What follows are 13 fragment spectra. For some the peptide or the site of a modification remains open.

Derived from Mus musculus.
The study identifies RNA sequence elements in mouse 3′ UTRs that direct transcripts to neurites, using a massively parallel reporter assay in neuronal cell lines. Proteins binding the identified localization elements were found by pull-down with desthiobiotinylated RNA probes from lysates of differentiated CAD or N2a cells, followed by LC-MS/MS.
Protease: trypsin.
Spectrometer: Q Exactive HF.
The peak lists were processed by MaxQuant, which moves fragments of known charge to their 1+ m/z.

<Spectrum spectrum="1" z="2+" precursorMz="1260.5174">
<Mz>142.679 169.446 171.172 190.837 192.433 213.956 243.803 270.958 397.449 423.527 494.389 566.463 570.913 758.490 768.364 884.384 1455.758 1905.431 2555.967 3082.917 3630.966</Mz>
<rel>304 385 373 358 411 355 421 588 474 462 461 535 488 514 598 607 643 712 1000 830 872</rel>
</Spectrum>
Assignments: none made
Candidate peptides: unidentified
Observed mass: 2519.020 Da

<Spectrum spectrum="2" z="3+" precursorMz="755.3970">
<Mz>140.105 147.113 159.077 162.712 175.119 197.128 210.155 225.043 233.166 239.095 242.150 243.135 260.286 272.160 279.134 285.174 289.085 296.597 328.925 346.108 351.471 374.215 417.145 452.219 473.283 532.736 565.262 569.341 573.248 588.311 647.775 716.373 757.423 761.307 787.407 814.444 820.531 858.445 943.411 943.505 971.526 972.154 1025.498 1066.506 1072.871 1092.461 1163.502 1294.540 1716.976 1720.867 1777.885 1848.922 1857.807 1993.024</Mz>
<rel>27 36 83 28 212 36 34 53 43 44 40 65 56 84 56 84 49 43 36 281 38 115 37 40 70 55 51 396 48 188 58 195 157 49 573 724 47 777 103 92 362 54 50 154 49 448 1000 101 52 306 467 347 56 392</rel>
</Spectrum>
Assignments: 175.12 -> y1 | 569.34 -> y5 | 285.17 -> y5^2 | 757.42 -> y7 | 814.44 -> y8 | 1993.02 -> y19 | 159.08 -> b2 | 272.16 -> b3
Candidate peptides:
- SALPPPSLQTSEELGSTPTPVR - 0.90
Formula: C98H162N26O35
Precursor error: -0.2 ppm
Share of listed intensity explained: 24%
Observed mass: 2263.169 Da
Order not shown by the fragments: S1-A2, P4-L14, S16-T17, P18-V21

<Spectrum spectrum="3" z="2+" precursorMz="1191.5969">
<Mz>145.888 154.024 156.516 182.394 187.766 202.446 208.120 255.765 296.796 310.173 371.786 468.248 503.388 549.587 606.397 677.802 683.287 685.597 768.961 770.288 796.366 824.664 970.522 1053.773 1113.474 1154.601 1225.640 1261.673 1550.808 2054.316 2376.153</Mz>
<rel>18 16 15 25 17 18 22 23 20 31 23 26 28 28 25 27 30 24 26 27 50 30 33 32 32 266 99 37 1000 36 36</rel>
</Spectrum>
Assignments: 970.52 -> y8 | 1154.60 -> y10 | 1225.64 -> y11 | 1550.81 -> y14
Candidate peptides:
- AAEQMSTLPIDAPSPLENLEQK - 0.60
Observed mass: 2381.179 Da

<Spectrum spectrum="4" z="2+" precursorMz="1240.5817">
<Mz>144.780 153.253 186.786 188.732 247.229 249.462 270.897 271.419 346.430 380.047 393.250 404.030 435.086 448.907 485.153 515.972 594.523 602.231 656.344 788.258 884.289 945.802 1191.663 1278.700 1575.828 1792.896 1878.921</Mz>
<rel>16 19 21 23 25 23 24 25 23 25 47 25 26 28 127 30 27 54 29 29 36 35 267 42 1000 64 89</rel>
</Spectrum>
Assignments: 393.25 -> y3 | 1191.66 -> y11 | 1278.70 -> y12 | 1575.83 -> y15 | 1878.92 -> y18 | 602.23 -> b5 | 485.15 -> b4-18
Candidate peptides:
- EEEDVSSEPEASPSADTTILFVK - 0.60
Observed mass: 2479.149 Da

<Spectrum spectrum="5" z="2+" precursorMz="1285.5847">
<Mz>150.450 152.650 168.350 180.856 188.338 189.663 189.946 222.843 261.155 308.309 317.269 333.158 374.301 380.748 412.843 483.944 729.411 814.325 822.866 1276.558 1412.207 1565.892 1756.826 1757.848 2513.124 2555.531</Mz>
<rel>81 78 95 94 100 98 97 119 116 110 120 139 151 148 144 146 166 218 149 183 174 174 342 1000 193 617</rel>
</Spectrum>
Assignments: 261.16 -> y3 | 1276.56 -> y13 | 1756.83 -> y19 | 814.33 -> b8
Candidate peptides:
- DEQGAQGQPGVGAVGTEGEGEELNGGK - 0.60
Observed mass: 2569.155 Da

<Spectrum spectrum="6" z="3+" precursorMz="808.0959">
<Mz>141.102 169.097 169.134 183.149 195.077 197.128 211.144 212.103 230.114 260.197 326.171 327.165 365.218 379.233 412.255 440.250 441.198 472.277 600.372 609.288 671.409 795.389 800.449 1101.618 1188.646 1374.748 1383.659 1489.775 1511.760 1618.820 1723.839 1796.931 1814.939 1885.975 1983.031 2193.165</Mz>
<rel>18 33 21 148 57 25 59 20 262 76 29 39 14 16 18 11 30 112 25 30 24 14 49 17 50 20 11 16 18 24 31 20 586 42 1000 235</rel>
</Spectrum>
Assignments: 260.20 -> y2 | 472.28 -> y4 | 600.37 -> y5 | 671.41 -> y6 | 800.45 -> y7 | 1101.62 -> y10 | 1188.65 -> y11 | 1374.75 -> y13 | 1489.78 -> y14 | 1618.82 -> y15 | 1814.94 -> y17 | 1885.98 -> y18 | 1983.03 -> y19 | 2193.17 -> y21 | 230.11 -> b2 | 327.17 -> b3 | 440.25 -> b4 | 1796.93 -> y17-18 | 212.10 -> b2-18 | 412.26 -> a4 | 141.10 -> int(PA-28) | 169.10 -> int(PA) | 169.13 -> int(PV-28) | 183.15 -> int(PI-28) | 197.13 -> int(PV) | 211.14 -> int(PI) | 326.17 -> int(PVE) | 365.22 -> int(PAPV) | 379.23 -> int(PIPA) | 441.20 -> int(PVED) | 609.29 -> int(PAPVED)
Candidate peptides:
- TQPIPAPVEDSVSSTIEAKPDLK - 0.99
Formula: C106H176N26O38
Precursor error: +0.8 ppm
Share of listed intensity explained: 96%
Observed mass: 2421.266 Da
Order not shown by the fragments: T1-Q2, P7-V8, S11-V12, S14-I16, P20-D21, L22-K23

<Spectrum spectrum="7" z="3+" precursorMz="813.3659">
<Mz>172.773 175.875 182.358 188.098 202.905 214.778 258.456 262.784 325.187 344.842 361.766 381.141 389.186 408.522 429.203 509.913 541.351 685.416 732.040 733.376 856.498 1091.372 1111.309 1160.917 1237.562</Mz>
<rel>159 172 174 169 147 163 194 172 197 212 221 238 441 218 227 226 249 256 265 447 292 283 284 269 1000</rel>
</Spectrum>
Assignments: none made
Candidate peptides: unassigned
Observed mass: 2437.076 Da

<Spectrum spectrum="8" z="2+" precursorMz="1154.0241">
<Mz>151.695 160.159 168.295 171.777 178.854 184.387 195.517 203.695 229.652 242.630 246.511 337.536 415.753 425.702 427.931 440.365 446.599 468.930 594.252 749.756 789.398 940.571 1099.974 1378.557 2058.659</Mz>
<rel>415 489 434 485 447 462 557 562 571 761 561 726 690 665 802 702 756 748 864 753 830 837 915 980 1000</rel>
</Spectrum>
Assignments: none made
Candidate peptides: no reliable match
Observed mass: 2306.034 Da

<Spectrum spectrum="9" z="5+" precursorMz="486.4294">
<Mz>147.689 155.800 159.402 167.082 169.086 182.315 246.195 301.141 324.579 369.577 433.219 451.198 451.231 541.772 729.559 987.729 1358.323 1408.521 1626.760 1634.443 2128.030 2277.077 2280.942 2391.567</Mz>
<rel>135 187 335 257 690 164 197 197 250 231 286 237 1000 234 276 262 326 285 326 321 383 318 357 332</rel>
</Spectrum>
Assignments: none made
Candidate peptides: unassigned
Observed mass: 2427.111 Da

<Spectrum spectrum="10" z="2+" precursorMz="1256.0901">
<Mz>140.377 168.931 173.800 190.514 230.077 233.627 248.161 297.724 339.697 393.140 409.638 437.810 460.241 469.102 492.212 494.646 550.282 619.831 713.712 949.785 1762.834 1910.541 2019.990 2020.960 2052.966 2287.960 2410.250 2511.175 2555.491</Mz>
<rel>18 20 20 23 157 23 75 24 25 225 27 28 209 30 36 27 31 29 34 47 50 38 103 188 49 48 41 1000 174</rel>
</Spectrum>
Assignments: 2019.99 -> y16 | 492.21 -> b4 | 2511.18 -> parent
Candidate peptides:
- QEAYKQYNAM(+15.99)ENRFSVNFQK - 0.60
Observed mass: 2510.166 Da

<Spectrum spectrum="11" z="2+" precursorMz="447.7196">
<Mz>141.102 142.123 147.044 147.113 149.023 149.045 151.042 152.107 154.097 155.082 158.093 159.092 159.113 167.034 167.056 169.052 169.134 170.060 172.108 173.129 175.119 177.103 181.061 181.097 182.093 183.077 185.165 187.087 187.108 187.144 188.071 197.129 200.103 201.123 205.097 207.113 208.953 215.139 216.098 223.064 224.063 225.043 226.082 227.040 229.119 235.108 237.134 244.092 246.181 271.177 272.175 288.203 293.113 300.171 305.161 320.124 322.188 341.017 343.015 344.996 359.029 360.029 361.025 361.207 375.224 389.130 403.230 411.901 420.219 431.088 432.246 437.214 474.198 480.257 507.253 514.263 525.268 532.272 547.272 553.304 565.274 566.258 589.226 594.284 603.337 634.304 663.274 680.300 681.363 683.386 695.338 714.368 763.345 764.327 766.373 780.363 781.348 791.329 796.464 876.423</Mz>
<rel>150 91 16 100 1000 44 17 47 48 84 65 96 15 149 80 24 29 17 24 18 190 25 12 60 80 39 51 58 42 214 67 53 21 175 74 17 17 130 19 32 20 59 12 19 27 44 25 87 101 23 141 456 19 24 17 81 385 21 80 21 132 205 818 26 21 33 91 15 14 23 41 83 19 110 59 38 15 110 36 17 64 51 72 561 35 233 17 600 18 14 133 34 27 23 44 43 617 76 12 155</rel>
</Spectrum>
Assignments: 175.12 -> y1 | 322.19 -> y2 | 437.21 -> y3 | 566.26 -> y4 | 680.30 -> y5 | 781.35 -> y6 | 215.14 -> b2 | 158.09 -> y1-17 | 305.16 -> y2-17 | 663.27 -> y5-17 | 763.35 -> y6-18 | 764.33 -> y6-17 | 197.13 -> b2-18 | 187.14 -> a2
Candidate peptides:
- LTNEDFR - 0.98
Formula: C38H59N11O14
Precursor error: +0.4 ppm
Share of listed intensity explained: 25%
Observed mass: 893.425 Da
Order not shown by the fragments: none

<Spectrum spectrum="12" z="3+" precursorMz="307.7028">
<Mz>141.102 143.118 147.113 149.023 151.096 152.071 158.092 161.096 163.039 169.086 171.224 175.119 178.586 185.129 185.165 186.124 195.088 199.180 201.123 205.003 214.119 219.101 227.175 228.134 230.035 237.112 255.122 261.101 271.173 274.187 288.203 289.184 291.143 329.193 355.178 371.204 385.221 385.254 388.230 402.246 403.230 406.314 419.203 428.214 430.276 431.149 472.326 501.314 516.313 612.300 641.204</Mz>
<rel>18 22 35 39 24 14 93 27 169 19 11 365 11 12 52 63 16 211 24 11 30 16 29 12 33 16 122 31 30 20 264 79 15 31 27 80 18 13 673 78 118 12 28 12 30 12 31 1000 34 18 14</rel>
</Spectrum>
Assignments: none made
Candidate peptides: no reliable match
Observed mass: 920.087 Da

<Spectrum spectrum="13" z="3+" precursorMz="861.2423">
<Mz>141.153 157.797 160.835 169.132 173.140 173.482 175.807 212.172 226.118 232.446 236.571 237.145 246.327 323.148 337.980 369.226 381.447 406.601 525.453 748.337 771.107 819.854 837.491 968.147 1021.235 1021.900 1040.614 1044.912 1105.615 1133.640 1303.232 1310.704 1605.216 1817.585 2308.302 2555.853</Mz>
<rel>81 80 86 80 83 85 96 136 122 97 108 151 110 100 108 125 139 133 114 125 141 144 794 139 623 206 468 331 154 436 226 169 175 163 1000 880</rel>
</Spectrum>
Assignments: none made
Candidate peptides: unknown
Observed mass: 2580.705 Da